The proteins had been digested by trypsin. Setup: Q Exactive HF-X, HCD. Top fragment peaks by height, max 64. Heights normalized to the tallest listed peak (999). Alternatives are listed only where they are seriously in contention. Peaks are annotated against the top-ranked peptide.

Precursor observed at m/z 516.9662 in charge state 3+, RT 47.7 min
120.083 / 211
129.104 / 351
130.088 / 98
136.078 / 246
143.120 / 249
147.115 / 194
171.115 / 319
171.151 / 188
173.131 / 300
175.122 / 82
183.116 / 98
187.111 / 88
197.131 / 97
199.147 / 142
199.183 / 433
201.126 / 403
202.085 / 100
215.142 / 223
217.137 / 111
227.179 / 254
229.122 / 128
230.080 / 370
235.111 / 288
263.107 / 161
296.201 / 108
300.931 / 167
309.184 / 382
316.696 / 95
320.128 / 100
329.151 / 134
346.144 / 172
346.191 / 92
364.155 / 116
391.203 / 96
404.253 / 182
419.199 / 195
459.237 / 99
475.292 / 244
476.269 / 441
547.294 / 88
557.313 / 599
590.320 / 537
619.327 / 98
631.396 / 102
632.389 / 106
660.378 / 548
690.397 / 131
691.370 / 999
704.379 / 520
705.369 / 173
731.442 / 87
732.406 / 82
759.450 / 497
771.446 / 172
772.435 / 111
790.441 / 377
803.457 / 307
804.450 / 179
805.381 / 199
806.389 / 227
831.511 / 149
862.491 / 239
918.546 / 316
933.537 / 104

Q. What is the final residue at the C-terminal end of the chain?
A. K (lysine).

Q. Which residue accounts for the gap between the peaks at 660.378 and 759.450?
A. The observed gap, 99.072, agrees with the residue mass of valine (V), 99.068.

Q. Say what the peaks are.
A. {"y7": 691.370, "b6": 660.378, "y6": 590.320, "b7": 759.450, "y8": 790.441, "y1-H2O": 129.104, "y5": 475.292, "Imm-F": 120.083, "int. DFGV": 419.199, "y1": 147.115, "y4": 404.253, "y8-H2O": 772.435, "int. DFG": 320.128, "y1-NH3": 130.088, "int. KDF": 391.203, "y7++": 346.191}

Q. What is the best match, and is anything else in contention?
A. LKDFGVVVTN(+0.98)ASGLK (0.98)

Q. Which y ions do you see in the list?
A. y1, y4, y5, y6, y7 and y8.

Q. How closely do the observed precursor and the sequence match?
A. Since the calculated m/z is 516.9592, the error works out to +13.5 ppm.

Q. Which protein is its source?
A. D-3-phosphoglycerate dehydrogenase (C122C_1263, A0ABM9V0Q5, Leuconostoc gasicomitatum), residues 78 to 92; it is shared, with other genes numbering 1.